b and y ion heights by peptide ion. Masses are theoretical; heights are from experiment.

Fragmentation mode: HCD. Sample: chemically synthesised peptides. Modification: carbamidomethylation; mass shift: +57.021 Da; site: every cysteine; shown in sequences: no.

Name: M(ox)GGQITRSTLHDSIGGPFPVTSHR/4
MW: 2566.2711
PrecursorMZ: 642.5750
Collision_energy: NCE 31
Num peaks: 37
175.119 10 y(1)
205.064 2 b(2)
250.632 3 y(4)^2
262.086 3 b(3)
312.178 6 y(2)
348.693 74 y(6)^2
390.144 3 b(4)
399.210 11 y(3)
467.558 6 b(13)^3
470.754 3 y(8)^2
499.264 3 y(9)^2
500.258 56 y(4)
505.252 3 b(14)^3
524.260 2 b(15)^3
527.775 2 y(10)^2
543.267 21 b(16)^3
575.618 4 b(17)^3
599.326 33 y(5)
599.803 5 b(11)^2
603.308 3 y(17)^3
655.341 2 y(18)^3
657.317 10 b(12)^2
696.379 96 y(6)
700.833 20 b(13)^2
753.876 4 y(14)^2
757.375 8 b(14)^2
785.886 11 b(15)^2
798.394 3 b(23)^3
807.419 19 y(23)^3
814.396 100 b(16)^2
843.447 9 y(7)
862.923 4 b(17)^2
904.458 8 y(17)^2
936.457 30 b(18)^2
997.521 4 y(9)
1054.543 3 y(10)
1061.541 5 b(10)

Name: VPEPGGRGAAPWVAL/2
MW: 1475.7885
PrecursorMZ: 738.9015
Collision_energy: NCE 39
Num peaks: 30
132.102 58 y(1)
197.128 100 b(2)
203.139 71 y(2)
302.207 4 y(3)
326.171 47 b(3)
411.217 2 b(9)^2
423.224 2 b(4)
446.735 24 b(10)^2
480.245 4 b(5)
488.287 1 y(4)
495.262 22 b(11)^2
537.267 1 b(6)
585.340 7 y(5)
588.301 17 b(12)^2
637.836 3 b(13)^2
656.377 1 y(6)
693.368 7 b(7)
750.389 3 b(8)
821.426 8 b(9)
892.464 46 b(10)
940.536 1 y(9)
989.516 3 b(11)
997.558 2 y(10)
1054.579 5 y(11)
1151.632 81 y(12)
1175.596 40 b(12)
1274.664 4 b(13)
1280.675 19 y(13)
1345.701 1 b(14)
1377.727 6 y(14)

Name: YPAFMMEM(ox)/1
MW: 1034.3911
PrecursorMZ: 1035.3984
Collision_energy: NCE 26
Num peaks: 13
166.053 15 y(1)
261.123 12 b(2)
295.096 24 y(2)
332.160 20 b(3)
426.136 30 y(3)
479.229 43 b(4)
557.177 35 y(4)
610.269 82 b(5)
704.245 36 y(5)
741.310 80 b(6)
775.282 8 y(6)
870.352 100 b(7)
872.335 37 y(7)

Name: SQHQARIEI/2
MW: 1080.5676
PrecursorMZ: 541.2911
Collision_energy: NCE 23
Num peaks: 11
216.098 21 b(2)
353.157 18 b(3)
411.222 12 b(7)^2
433.746 100 y(7)^2
475.744 74 b(8)^2
481.215 11 b(4)
530.330 8 y(4)
601.367 27 y(5)
729.425 20 y(6)
821.438 7 b(7)
866.484 36 y(7)

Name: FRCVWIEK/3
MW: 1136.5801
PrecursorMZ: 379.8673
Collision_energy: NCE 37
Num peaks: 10
147.113 78 y(1)
232.607 10 b(3)^2
276.155 67 y(2)
304.177 100 b(2)
375.181 2 b(5)^2
389.239 34 y(3)
464.207 96 b(3)
563.276 34 b(4)
575.319 9 y(4)
749.355 6 b(5)

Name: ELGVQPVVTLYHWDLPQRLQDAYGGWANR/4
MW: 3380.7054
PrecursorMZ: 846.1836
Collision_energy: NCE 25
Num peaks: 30
175.119 2 y(1)
243.134 7 b(2)
300.155 11 b(3)
360.199 1 y(3)
399.224 6 b(4)
527.282 4 b(5)
660.321 1 y(6)
728.356 2 y(18)^3
782.710 2 y(19)^3
816.406 10 y(14)^2
820.405 2 y(20)^3
854.088 8 y(21)^3
872.948 14 y(15)^2
887.110 10 y(22)^3
894.422 7 y(8)
920.133 3 y(23)^3
924.488 1 b(16)^2
930.461 6 y(16)^2
952.484 100 y(24)^3
995.170 7 y(25)^3
1023.501 11 y(17)^2
1047.200 9 y(27)^3
1092.030 9 y(18)^2
1173.562 10 y(19)^2
1230.104 2 y(20)^2
1250.591 1 y(11)
1280.628 5 y(21)^2
1330.162 3 y(22)^2
1379.696 1 y(23)^2
1428.222 5 y(24)^2

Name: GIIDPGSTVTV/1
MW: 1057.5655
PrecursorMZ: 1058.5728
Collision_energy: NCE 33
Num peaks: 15
171.113 22 b(2)
219.134 15 y(2)
284.197 9 b(3)
318.202 2 y(3)
399.224 15 b(4)
419.250 1 y(4)
496.277 6 b(5)
506.282 1 y(5)
553.298 11 b(6)
640.330 23 b(7)
660.356 100 y(7)
741.378 27 b(8)
775.383 6 y(8)
840.446 15 b(9)
941.494 5 b(10)